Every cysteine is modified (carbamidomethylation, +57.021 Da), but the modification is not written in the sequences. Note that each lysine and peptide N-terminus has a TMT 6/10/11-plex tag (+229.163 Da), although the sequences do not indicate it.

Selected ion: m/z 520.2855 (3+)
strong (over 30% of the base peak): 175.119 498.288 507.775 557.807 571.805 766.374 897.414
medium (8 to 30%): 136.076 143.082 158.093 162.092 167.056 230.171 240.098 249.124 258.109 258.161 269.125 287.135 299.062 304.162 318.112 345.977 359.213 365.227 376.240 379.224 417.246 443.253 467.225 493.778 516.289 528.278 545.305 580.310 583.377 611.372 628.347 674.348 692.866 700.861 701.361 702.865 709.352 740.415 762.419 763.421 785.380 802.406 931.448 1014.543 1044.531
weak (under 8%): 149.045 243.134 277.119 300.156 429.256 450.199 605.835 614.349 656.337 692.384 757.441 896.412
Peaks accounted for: {"y1": 175.119, "y2": 304.162, "y3": 417.246, "y4": 545.305, "y5": 674.348, "y6": 802.406, "y7": 931.448, "y8": 1044.531, "b1": 359.213, "b2(2+)": 258.161, "b4": 757.441, "b4(2+)": 379.224, "b5(2+)": 443.253, "b6": 1014.543, "b6(2+)": 507.775, "b7(2+)": 571.805, "b8(2+)": 628.347, "b9(2+)": 692.866, "y1-NH3": 158.093, "y2-NH3": 287.135, "y4-NH3": 528.278, "y5-H2O": 656.337, "y6-NH3": 785.380, "b2-NH3": 498.288, "b3-NH3": 611.372, "b4-NH3": 740.415, "int EQ-H2O": 240.098, "int LE": 243.134, "int EQ": 258.109, "whole tag": 230.171}
First choice: ERLEQEQLER (secure, 99%)
Calculated mass: 1557.8314 Da
Intensity explained: 52%
Bond coverage: 9 of 9
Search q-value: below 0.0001
Taxon: Mus musculus
Measured neutral mass: 1557.835 Da
Residues whose order the peaks leave open: none

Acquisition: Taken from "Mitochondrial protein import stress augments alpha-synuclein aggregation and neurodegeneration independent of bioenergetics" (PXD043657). The sample was prepared from Mus musculus. Sample details: material: spinal cord, Triton X-100 insoluble fraction; extract: 0.5% Triton X-100 insoluble fraction. Proteins were subjected to digestion with trypsin. The instrument in this experiment was Orbitrap Fusion Lumos.